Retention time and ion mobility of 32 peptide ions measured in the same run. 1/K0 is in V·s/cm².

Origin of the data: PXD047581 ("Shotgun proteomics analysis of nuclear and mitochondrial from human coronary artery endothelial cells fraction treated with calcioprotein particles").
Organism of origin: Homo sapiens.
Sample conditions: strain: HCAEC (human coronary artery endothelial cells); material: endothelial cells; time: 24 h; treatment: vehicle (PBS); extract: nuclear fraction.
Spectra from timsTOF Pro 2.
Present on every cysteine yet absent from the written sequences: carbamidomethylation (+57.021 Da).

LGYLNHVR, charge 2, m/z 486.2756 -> 1/K0 0.833, RT 12.2 min
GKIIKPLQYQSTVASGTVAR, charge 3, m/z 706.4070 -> 1/K0 0.922, RT 19.6 min
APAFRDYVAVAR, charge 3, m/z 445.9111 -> 1/K0 0.784, RT 22.5 min
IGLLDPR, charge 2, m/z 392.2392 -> 1/K0 0.774, RT 24.4 min
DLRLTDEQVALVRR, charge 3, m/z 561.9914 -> 1/K0 0.856, RT 26.5 min
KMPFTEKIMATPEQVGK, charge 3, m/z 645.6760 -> 1/K0 0.928, RT 25.6 min
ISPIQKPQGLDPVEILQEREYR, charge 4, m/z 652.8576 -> 1/K0 0.950, RT 38.4 min
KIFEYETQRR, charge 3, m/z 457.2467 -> 1/K0 0.747, RT 10.0 min
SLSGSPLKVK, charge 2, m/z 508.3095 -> 1/K0 0.894, RT 12.4 min
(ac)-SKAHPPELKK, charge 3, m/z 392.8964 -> 1/K0 0.742, RT 7.9 min
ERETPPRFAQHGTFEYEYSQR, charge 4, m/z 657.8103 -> 1/K0 0.920, RT 18.2 min
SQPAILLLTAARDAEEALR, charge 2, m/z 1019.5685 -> 1/K0 1.316, RT 50.9 min
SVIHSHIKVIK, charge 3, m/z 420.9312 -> 1/K0 0.746, RT 9.3 min
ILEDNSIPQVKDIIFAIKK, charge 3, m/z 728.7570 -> 1/K0 0.962, RT 43.9 min
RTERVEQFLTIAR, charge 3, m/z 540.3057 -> 1/K0 0.832, RT 23.3 min
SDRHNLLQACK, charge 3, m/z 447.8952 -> 1/K0 0.759, RT 8.5 min
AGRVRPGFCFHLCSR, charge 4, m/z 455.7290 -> 1/K0 0.818, RT 17.2 min
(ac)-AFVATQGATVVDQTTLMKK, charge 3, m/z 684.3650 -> 1/K0 0.943, RT 42.0 min
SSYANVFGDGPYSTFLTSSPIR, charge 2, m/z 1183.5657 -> 1/K0 1.257, RT 49.0 min
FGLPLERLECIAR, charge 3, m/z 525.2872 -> 1/K0 0.782, RT 41.8 min
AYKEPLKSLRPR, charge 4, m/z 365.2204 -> 1/K0 0.711, RT 10.0 min
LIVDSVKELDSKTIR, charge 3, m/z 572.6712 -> 1/K0 0.875, RT 27.3 min
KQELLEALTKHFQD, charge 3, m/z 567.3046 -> 1/K0 0.768, RT 32.3 min
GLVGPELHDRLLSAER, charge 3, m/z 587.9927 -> 1/K0 0.864, RT 25.9 min
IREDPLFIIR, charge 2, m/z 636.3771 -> 1/K0 0.958, RT 34.0 min
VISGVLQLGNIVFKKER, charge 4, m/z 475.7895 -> 1/K0 0.810, RT 40.4 min
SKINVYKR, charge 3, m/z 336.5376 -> 1/K0 0.695, RT 7.4 min
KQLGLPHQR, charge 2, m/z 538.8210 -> 1/K0 0.889, RT 8.1 min
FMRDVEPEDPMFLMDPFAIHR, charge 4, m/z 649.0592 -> 1/K0 0.913, RT 48.8 min
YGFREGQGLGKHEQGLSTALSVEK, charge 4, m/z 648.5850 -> 1/K0 0.884, RT 22.5 min
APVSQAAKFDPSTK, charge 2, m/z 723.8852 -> 1/K0 1.006, RT 13.2 min
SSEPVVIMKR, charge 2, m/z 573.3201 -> 1/K0 0.910, RT 13.5 min